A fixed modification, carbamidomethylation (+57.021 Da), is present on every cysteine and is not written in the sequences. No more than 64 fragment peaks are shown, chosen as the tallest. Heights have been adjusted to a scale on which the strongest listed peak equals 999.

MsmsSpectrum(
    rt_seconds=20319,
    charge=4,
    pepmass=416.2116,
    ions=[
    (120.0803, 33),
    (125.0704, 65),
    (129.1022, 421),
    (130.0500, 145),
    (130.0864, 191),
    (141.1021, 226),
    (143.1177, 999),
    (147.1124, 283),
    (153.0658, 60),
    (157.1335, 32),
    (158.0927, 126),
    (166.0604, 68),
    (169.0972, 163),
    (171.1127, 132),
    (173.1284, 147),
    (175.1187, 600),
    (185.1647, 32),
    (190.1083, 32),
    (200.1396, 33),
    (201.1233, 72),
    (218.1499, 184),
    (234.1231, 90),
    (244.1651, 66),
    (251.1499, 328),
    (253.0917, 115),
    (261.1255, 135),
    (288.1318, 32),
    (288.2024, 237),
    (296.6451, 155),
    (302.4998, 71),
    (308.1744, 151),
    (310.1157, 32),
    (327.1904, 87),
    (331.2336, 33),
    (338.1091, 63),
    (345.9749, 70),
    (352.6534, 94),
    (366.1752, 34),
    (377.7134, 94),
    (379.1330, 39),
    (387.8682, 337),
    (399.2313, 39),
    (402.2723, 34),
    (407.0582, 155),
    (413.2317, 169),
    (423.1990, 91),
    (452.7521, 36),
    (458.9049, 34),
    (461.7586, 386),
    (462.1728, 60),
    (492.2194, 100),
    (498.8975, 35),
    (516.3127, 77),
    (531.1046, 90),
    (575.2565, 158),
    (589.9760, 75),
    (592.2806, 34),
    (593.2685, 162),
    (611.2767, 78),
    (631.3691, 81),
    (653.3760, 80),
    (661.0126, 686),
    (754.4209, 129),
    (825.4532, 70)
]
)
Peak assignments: 147.1124 -> y1, 218.1499 -> y2, 331.2336 -> y3, 402.2723 -> y4, 516.3127 -> y5, 653.3760 -> y6, 327.1904 -> y6^2, 754.4209 -> y7, 377.7134 -> y7^2, 825.4532 -> y8, 413.2317 -> y8^2, 461.7586 -> y9^2, 308.1744 -> y9^3, 251.1499 -> b2, 366.1752 -> b3, 423.1990 -> b4, 611.2767 -> b6, 129.1022 -> y1-18, 130.0864 -> y1-17, 200.1396 -> y2-18, 201.1233 -> y2-17, 452.7521 -> y9-18^2, 492.2194 -> b5-18, 593.2685 -> b6-18, 310.1157 -> int. HDG, 592.2806 -> int. PATHNA
Sequence: IHDGSTEPATHNALAK
Certainty: secure, 99%
Next best: nothing close
PTMs: none
Chemical formula: C70H112N22O25
Cleavages seen: 13 of 15
Protein match: Clathrin heavy chain (TRIADDRAFT_51044, B3SAN9)
Location: 868-883
Observed mass: 1660.817 Da

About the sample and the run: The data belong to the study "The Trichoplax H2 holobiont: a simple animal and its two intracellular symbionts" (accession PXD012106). Sampled organism(s): Trichoplax sp. H2. Experimental condition: material: whole animals. Protein cleavage by trypsin. Fragmentation by HCD; spectra measured on Q Exactive.